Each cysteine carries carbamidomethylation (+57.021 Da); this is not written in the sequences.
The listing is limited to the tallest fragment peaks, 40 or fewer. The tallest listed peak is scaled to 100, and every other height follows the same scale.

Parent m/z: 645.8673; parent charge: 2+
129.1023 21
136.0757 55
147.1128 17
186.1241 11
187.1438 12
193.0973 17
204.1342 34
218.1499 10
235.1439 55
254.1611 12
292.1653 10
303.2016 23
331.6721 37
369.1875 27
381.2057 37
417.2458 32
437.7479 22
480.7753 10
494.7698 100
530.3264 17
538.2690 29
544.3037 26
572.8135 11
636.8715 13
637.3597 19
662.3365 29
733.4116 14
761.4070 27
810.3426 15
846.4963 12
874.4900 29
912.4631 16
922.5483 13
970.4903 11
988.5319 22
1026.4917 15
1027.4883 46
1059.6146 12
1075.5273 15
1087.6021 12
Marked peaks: 147.1128 = y1, 204.1342 = y2, 303.2016 = y3, 417.2458 = y4, 530.3264 = y5, 922.5483 = y9, 254.1611 = b2, 369.1875 = b3, 662.3365 = b6, 331.6721 = b6(2+), 761.4070 = b7, 381.2057 = b7(2+), 874.4900 = b8, 437.7479 = b8(2+), 988.5319 = b9, 494.7698 = b9(2+), 1087.6021 = b10, 544.3037 = b10(2+), 572.8135 = b11(2+), 129.1023 = y1-18, 186.1241 = y2-18, 733.4116 = a7, 846.4963 = a8, 637.3597 = p-17(2+)
Putative IDs:
1. RPDGVHVINVGK: confident, 99%
Modified residues: none
Elemental formula: C56H95N19O16
Precursor mass error: -0.3 ppm
Intensity explained: 64%
Observed mass: 1289.720 Da
Termini: one end was not made by the enzyme

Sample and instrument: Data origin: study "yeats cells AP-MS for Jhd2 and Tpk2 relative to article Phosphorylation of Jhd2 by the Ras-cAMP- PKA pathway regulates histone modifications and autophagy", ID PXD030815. The biological source of the sample is Saccharomyces cerevisiae. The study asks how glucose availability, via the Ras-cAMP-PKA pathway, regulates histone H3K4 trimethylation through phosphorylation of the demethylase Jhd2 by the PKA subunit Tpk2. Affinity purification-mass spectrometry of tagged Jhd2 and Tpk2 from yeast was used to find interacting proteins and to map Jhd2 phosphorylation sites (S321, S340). Proteolytic enzyme: trypsin. Instrument and fragmentation method: Q Exactive HF, HCD.